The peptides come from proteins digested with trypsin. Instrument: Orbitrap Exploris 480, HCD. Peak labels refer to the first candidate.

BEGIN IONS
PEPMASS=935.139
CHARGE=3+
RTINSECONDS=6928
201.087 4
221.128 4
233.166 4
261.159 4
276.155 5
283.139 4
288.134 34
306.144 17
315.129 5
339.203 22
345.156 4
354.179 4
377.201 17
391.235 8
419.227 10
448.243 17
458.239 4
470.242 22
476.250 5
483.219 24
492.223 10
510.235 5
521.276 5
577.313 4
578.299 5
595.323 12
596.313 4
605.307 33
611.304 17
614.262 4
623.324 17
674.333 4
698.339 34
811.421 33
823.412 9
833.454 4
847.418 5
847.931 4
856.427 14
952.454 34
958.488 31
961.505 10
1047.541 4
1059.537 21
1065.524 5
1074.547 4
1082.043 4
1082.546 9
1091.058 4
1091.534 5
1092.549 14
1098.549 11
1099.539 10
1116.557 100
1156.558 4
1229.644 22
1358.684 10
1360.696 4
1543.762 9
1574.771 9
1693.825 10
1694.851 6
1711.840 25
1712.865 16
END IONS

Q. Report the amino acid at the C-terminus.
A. K, that is, lysine.

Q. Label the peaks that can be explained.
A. 276.155 -> y2 +EK, 377.201 -> y3 +T, 448.243 -> y4 +A, 611.304 -> y5 +Y, 698.339 -> y6 +S, 811.421 -> y7 +L, 958.488 -> y8 +F, 1059.537 -> y9 +T, 1116.557 -> y10 +G, 1229.644 -> y11 +I, 1358.684 -> y12 +E, 1543.762 -> y15 +GGA, 1711.840 -> y17 +PA, 856.427 -> y17²⁺, 1091.058 -> y22²⁺, 306.144 -> b3 +GTF, 419.227 -> b4 +I, 476.250 -> b5 +G, 623.324 -> b6 +F, 833.454 -> b8 +PI, 961.505 -> b10 +GA, 1092.549 -> b11 +M, 1574.771 -> b17, 521.276 -> y9-H2O²⁺, 1098.549 -> y10-H2O, 1099.539 -> y10-NH3, 1693.825 -> y17-H2O, 1694.851 -> y17-NH3, 847.418 -> y17-H2O²⁺, 847.931 -> y17-NH3²⁺, 1082.043 -> y22-H2O²⁺, 1082.546 -> y22-NH3²⁺, 288.134 -> b3-H2O, 458.239 -> b5-H2O, 605.307 -> b6-H2O, 1074.547 -> b11-H2O, 391.235 -> a4, 595.323 -> a6, 201.087 -> internal AE, 233.166 -> internal FI-CO, 261.159 -> internal FI, 283.139 -> internal PAGG, 315.129 -> internal GGAE, 339.203 -> internal PIGA, 354.179 -> internal PAGGA, 470.242 -> internal PIGAM, 483.219 -> internal PAGGAE

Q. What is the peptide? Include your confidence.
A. GTFIGFPIGAMPAGGAEIGTFLSYATEK
Est. probability: 99%
Next best: none found

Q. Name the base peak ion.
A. Identity of m/z 1116.557: y10 - the last 10 residues (GTFLSYATEK), charge 1+.

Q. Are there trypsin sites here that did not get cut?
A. None.